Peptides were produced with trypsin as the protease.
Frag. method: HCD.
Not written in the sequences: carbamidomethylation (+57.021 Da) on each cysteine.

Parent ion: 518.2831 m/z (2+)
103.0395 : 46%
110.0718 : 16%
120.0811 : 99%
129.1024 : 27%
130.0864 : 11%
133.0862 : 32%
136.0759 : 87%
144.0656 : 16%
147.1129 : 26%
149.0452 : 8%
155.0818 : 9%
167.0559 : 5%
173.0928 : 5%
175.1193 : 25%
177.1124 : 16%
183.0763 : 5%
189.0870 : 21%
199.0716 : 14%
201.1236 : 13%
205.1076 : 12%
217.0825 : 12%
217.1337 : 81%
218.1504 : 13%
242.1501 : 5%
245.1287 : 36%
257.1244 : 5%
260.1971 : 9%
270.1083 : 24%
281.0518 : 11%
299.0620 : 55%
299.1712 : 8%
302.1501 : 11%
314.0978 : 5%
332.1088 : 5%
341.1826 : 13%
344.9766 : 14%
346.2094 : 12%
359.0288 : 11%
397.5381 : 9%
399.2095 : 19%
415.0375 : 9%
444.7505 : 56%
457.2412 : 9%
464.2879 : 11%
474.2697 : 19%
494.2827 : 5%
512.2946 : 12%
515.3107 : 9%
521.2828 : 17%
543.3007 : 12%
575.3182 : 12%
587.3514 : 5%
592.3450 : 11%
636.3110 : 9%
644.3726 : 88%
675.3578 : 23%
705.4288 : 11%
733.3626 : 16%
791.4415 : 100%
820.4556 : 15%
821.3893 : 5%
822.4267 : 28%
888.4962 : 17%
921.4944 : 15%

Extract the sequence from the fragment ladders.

From precursor m/z 518.2831 and charge 2+, the neutral mass comes to 1034.552 Da.

y series, reading in from the C-terminus, initial value water plus a proton (19.018):
y1 147.1129: +128.0951 = K
y2 218.1504: +71.0375 = A
y3 346.2094: +128.0590 = Q
y4 474.2697: +128.0603 = Q
y5 587.3514: +113.0817 = L/I
y6 644.3726: +57.0212 = G
y7 791.4415: +147.0689 = F
y8 888.4962: +97.0547 = P
Last y ion to whole peptide (MH+): 147.06 = F

Peptide matched to the spectrum: FPFGIQQAK, computed mass 1034.555 Da. Telling L from I takes more than these masses.

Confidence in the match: 99%
Fragment matches: 791.4415 y7; 120.0811 immonium F; 644.3726 y6; 217.1337 a2; 444.7505 y8++; 245.1287 b2; 129.1024 y1-H2O; 147.1129 y1; 474.2697 y4; 888.4962 y8; 218.1504 y2; 201.1236 y2-NH3; 346.2094 y3; 130.0864 y1-NH3; 302.1501 int. PFG; 457.2412 y4-NH3; 299.1712 int. GIQ; 257.1244 int. QQ; 242.1501 int. IQ; 587.3514 y5
Probable co-eluting peptide: DTDIQGFLK, 2+, precursor 518.77. Ions: 217.0825 b2; 260.1971 y2; 332.1088 b3; 464.2879 y4; 592.3450 y5; 705.4288 y6; 820.4556 y7